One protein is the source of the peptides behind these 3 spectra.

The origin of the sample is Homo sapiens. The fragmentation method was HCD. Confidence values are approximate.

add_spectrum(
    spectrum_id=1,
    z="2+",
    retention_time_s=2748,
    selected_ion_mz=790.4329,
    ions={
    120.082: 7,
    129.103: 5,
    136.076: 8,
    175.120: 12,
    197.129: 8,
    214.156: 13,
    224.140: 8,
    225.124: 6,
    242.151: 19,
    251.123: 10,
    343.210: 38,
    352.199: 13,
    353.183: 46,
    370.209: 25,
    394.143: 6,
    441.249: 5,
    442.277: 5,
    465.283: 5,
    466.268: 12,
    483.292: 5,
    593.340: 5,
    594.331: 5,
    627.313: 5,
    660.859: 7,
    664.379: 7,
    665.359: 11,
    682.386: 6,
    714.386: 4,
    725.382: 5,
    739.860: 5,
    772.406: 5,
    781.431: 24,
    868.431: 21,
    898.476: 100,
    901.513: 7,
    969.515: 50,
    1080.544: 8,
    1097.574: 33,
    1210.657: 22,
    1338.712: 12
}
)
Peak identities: 175.120 y1 +R, 343.210 y3 +PA, 442.277 y4 +V, 714.386 y7 +GNT, 898.476 y9 +PS, 969.515 y10 +A, 1097.574 y11 +Q, 1210.657 y12 +L, 1338.712 y13 +Q, 242.151 b2 +QL, 370.209 b3 +Q, 483.292 b4 +L, 682.386 b6 +QA, 1080.544 y11-NH3, 660.859 y13-H2O++, 224.140 b2-H2O, 225.124 b2-NH3, 352.199 b3-H2O, 353.183 b3-NH3, 465.283 b4-H2O, 466.268 b4-NH3, 593.340 b5-H2O, 594.331 b5-NH3, 664.379 b6-H2O, 665.359 b6-NH3, 214.156 a2, 781.431 precursor-H2O++, 197.129 internal VP, 441.249 internal QLQA
Proposed sequence: QLQLQAPSGNTVPAR
Match confidence: confident, 99%

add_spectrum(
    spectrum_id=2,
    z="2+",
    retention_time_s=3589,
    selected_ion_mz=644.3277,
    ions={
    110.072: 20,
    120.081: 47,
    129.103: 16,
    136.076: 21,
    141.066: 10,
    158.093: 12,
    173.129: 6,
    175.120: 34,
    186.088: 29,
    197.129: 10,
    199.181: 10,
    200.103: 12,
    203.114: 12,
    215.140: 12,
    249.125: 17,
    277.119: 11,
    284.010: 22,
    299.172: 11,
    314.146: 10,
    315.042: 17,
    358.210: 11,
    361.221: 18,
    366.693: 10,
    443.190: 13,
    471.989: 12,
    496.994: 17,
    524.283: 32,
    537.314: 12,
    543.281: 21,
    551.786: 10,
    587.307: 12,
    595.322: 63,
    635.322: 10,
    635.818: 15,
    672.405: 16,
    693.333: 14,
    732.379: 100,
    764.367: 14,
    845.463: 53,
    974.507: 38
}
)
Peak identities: 175.120 y1 +R, 361.221 y3 +SV, 524.283 y4 +Y, 595.322 y5 +A, 732.379 y6 +H, 366.693 y6++, 845.463 y7 +L, 974.507 y8 +E, 551.786 y9++ +Q, 587.307 y10++ +A, 186.088 b3 +GGA, 314.146 b4 +Q, 443.190 b5 +E, 693.333 b7 +LH, 764.367 b8 +A, 158.093 a3, 635.322 precursor-H2O++, 635.818 precursor-NH3++, 200.103 internal AQ, 110.072 Imm-H, 136.076 Imm-Y
Proposed sequence: GGAQELHAYSVR
Match confidence: confident, 99%

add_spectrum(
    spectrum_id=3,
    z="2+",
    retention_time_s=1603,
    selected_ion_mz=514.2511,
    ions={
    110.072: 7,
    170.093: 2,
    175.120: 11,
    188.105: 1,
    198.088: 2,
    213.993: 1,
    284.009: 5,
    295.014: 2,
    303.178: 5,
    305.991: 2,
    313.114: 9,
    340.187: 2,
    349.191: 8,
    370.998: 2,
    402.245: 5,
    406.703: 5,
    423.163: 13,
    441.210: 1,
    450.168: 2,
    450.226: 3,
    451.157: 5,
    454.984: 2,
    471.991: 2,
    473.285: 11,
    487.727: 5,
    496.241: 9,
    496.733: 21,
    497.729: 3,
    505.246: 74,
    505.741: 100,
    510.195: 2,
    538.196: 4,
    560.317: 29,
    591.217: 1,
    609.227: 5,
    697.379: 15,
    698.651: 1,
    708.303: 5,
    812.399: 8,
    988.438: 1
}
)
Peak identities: 175.120 y1 +R, 303.178 y2 +Q, 402.245 y3 +V, 473.285 y4 +A, 560.317 y5 +S, 697.379 y6 +H, 349.191 y6++, 812.399 y7 +D, 406.703 y7++, 450.226 y8++ +S, 340.187 y6-H2O++, 441.210 y8-H2O++, 198.088 b2-H2O, 313.114 b3-H2O, 450.168 b4-H2O, 451.157 b4-NH3, 538.196 b5-NH3, 609.227 b6-NH3, 708.303 b7-NH3, 188.105 a2, 505.246 precursor-H2O++, 505.741 precursor-NH3++, 110.072 Imm-H
Proposed sequence: QSDHSAVQR
Match confidence: confident, 99%

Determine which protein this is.
AP-1 complex subunit gamma-like 2 (AP1G2, O75843).

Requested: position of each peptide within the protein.
QSDHSAVQR (338-346), GGAQELHAYSVR (447-458), QLQLQAPSGNTVPAR (722-736).

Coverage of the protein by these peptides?
The covered part amounts to 36 of 785 residues (5%).